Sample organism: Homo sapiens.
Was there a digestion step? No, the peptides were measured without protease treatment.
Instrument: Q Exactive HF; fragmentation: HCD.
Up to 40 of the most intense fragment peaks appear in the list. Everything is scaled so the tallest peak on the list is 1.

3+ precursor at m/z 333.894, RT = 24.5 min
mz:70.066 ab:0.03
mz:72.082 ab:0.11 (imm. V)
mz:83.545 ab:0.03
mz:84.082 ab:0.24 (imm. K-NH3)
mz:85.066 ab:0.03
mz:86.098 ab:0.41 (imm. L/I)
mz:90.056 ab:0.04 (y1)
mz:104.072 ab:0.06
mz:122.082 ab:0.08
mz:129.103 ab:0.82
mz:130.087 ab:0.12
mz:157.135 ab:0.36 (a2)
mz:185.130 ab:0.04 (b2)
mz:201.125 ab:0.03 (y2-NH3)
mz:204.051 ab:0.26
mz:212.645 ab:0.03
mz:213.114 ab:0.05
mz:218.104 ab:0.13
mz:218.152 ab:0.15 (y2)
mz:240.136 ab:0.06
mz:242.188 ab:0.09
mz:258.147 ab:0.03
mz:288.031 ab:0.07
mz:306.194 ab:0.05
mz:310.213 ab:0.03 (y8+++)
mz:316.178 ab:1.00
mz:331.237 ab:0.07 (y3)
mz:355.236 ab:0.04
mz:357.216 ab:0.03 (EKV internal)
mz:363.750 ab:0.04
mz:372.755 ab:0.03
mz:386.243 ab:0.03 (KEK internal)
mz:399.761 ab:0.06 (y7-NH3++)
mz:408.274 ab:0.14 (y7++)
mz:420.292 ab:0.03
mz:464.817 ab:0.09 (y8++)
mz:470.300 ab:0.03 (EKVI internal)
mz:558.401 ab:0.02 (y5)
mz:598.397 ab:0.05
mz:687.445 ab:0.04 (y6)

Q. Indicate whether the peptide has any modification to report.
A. No, none to report.

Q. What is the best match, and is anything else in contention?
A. ALKEKVIKA (prob. 99%)